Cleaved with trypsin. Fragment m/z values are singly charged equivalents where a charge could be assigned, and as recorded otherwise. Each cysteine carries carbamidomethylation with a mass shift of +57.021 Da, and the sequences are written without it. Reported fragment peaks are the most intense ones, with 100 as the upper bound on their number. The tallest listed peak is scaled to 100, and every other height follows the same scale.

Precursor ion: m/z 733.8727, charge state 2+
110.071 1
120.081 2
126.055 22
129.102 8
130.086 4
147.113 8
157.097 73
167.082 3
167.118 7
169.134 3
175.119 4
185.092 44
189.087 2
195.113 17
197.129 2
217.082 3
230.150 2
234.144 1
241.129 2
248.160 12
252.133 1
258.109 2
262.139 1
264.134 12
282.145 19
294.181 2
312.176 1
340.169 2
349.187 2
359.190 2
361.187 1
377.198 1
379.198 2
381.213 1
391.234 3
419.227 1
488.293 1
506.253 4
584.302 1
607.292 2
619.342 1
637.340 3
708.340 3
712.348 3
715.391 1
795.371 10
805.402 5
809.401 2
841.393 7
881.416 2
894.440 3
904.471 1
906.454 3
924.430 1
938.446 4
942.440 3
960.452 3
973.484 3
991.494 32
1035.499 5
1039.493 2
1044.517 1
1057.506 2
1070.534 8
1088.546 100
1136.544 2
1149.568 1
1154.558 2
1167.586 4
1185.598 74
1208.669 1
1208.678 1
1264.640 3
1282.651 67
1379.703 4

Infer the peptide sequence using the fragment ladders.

Precursor neutral mass is 1465.731 Da (m/z 733.8727, charge state 2+).

y fragments, read from the C-terminus, starting with one water and one proton (19.018):
y1 147.113: +128.095 = K
y2 248.160: +101.047 = T
y 607.292: +359.132 = residues left unassigned
y 708.340: +101.048 = T
y 795.371: +87.031 = S
y 894.440: +99.069 = V
y 991.494: +97.054 = P
y 1088.546: +97.052 = P
y 1185.598: +97.052 = P
y 1282.651: +97.053 = P
y 1379.703: +97.052 = P
MH+ minus the last y ion: 87.04 = S

Reading from the N-terminal end, the b series starts at a proton (1.007):
b2 185.092: +184.085 = possibly P + S
b3 282.145: +97.053 = P
b4 379.198: +97.053 = P

From these steps alone: SPPPPPVST[gap 359.132]TK.

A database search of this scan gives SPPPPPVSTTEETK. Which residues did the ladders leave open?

359.132 = TEE (calculated 359.133)
Calculated mass 1465.730 Da; observed 1465.731 Da.

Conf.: 99%
What each peak is: 147.113 -> y1; 248.160 -> y2; 607.292 -> y5; 708.340 -> y6; 795.371 -> y7; 894.440 -> y8; 991.494 -> y9; 1088.546 -> y10; 1185.598 -> y11; 1282.651 -> y12; 1379.703 -> y13; 185.092 -> b2; 282.145 -> b3; 379.198 -> b4; 129.102 -> y1-H2O; 130.086 -> y1-NH3; 230.150 -> y2-H2O; 359.190 -> y3-H2O; 973.484 -> y9-H2O; 1070.534 -> y10-H2O; 1167.586 -> y11-H2O; 584.302 -> y11-H2O 2+; 1264.640 -> y12-H2O; 167.082 -> b2-H2O; 264.134 -> b3-H2O; 361.187 -> b4-H2O; 157.097 -> a2; 167.118 -> internal-PP-CO; 169.134 -> internal-PV-CO; 189.087 -> internal-ST; 195.113 -> internal-PP; 197.129 -> internal-PV; 294.181 -> internal-PPV; 381.213 -> internal-PPVS; 391.234 -> internal-PPPV